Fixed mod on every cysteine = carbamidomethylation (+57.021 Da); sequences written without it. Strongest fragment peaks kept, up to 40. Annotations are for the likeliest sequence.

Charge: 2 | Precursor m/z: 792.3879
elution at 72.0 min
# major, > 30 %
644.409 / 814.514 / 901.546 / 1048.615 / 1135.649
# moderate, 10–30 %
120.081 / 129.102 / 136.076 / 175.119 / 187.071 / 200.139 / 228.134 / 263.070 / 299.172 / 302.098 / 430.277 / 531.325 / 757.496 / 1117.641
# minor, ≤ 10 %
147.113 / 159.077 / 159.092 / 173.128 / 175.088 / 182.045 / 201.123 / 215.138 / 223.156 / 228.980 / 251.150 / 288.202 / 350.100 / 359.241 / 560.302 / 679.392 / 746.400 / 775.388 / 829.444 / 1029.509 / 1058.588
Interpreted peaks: 175.119 [y1+]; 288.202 [y2+]; 359.241 [y3+]; 430.277 [y4+]; 531.325 [y5+]; 644.409 [y6+]; 757.496 [y7+]; 814.514 [y8+]; 901.546 [y9+]; 1048.615 [y10+]; 1135.649 [y11+]; 187.071 [b2+]; 302.098 [b3+]; 1117.641 [y11-H2O+]; 159.077 [a2+]; 215.138 [internal LT]; 263.070 [internal DM(ox)]; 350.100 [internal DM(ox)S]; 120.081 [imm F]
Peptide candidates: {"GEDM(ox)SFSGLLTAALR": "99%"}
Elemental formula: C67H110N18O24S
Error: -3.1 ppm
Matched intensity: 68%
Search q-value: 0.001
Order not fixed by the main ion series: G1-E2

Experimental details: Sample conditions: organism: Metallosphaera javensis and Candidatus Micrarchaeota ARM-1; material: whole cells; treatment: co-culture with symbiont ARM-1. Protease used: trypsin. The fragmentation method was HCD, and the measurements were made on Orbitrap Exploris 480.